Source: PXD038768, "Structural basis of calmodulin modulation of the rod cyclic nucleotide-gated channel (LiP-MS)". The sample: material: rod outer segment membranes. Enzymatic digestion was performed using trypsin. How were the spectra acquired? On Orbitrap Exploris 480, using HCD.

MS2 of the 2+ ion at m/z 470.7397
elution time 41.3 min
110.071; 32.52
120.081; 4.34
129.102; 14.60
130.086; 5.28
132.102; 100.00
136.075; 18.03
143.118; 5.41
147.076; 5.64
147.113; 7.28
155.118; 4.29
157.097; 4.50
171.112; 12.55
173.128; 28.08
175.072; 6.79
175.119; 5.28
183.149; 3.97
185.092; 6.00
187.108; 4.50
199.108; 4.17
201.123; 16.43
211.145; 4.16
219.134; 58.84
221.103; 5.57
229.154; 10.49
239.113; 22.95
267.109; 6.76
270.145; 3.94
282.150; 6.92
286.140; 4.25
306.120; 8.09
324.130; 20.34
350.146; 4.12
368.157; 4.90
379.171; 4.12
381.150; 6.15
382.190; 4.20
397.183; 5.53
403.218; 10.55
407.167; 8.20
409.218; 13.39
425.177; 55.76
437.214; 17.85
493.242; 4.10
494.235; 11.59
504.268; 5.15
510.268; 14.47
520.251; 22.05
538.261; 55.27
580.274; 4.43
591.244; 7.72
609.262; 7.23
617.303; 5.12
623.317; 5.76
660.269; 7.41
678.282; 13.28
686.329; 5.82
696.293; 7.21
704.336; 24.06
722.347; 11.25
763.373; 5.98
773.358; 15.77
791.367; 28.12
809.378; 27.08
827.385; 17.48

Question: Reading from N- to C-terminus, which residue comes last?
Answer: L/I (leucine or isoleucine).

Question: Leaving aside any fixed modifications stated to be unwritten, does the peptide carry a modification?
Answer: No, there is none to report.

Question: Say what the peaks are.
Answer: 132.102 y1 +L | 219.134 y2 +S | 403.218 y4 +PS | 504.268 y5 +T | 827.385 y8 +GEH | 171.112 b2 +IG | 437.214 b4 +EH | 538.261 b5 +T | 722.347 b7 +PS | 809.378 b8 +S | 201.123 y2-H2O | 623.317 y6-H2O | 520.251 b5-H2O | 617.303 b6-H2O | 704.336 b7-H2O | 791.367 b8-H2O | 143.118 a2 | 409.218 a4 | 510.268 a5 | 147.076 int(SS-CO) | 157.097 int(PS-CO) | 175.072 int(SS) | 185.092 int(PS) | 199.108 int(TP) | 221.103 int(HT-H2O) | 239.113 int(HT) | 267.109 int(EH) | 286.140 int(TPS) | 306.120 int(GEH-H2O) | 324.130 int(GEH) | 350.146 int(EHT-H2O) | 368.157 int(EHT) | 425.177 int(GEHT) | 110.071 imm H

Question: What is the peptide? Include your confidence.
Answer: {"IGEHTPSSL": "99%"}

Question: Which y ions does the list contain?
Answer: y1, y2, y4, y5 and y8.

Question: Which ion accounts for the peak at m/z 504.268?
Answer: m/z 504.268 is assigned as y5, that is, the last 5 residues (TPSSL), charge 1+.

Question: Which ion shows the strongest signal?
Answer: Peak m/z 132.102 -> y1: the last residue (L), charge 1+.

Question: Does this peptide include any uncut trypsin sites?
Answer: None present.